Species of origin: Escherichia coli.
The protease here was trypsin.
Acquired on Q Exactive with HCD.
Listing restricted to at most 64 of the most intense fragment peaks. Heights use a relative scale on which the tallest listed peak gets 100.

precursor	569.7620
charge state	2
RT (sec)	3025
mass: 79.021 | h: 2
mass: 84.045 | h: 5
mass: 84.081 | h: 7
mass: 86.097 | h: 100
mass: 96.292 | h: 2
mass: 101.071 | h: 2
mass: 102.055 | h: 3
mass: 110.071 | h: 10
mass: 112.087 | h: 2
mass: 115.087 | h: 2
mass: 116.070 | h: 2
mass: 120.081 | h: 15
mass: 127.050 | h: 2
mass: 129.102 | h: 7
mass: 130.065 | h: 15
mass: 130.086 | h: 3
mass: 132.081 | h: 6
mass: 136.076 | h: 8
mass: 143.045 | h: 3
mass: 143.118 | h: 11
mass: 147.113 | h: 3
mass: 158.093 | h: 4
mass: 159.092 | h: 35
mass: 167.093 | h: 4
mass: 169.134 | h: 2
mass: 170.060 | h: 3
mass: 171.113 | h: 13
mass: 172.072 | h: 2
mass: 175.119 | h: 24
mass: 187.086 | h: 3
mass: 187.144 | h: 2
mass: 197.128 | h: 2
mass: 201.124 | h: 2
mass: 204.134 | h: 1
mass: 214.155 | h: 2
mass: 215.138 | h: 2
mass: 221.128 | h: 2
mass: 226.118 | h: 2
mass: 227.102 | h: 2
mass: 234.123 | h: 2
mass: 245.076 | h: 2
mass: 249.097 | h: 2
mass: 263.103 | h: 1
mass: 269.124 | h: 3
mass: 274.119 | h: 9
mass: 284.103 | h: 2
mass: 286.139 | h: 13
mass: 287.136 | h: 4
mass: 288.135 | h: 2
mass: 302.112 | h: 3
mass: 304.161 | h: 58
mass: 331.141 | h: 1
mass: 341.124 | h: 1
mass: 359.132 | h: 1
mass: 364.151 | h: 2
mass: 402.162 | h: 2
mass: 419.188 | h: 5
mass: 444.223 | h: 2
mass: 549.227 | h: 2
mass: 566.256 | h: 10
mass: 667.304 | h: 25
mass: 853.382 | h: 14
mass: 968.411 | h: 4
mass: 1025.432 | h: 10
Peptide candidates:
  LGDWTFDER	confident, 99%
Modified residues: none
Molecular formula: C51H71N13O17
Calculated monoisotopic mass: 1137.5091 Da
Bond coverage: 8 of 8
From protein: Carboxy-S-adenosyl-L-methionine synthase (cmoA, Q8XCH6)
Protein positions: 15-23
Taxon: Escherichia coli
Stretches of unproven order: none
Peaks accounted for: 175.119 (y1); 304.161 (y2); 419.188 (y3); 566.256 (y4); 667.304 (y5); 853.382 (y6); 968.411 (y7); 1025.432 (y8); 171.113 (b2); 286.139 (b3); 158.093 (y1-17); 287.136 (y2-17); 402.162 (y3-17); 549.227 (y4-17); 143.118 (a2); 245.076 (DE internal); 263.103 (FD internal); 274.119 (DW-28 internal); 288.135 (WT internal); 302.112 (DW internal); 359.132 (GDW internal); 364.151 (TFD internal); 84.045 (Imm-E-18); 86.097 (Imm-L/I); 102.055 (Imm-E); 112.087 (Imm-R-17); 120.081 (Imm-F); 159.092 (Imm-W)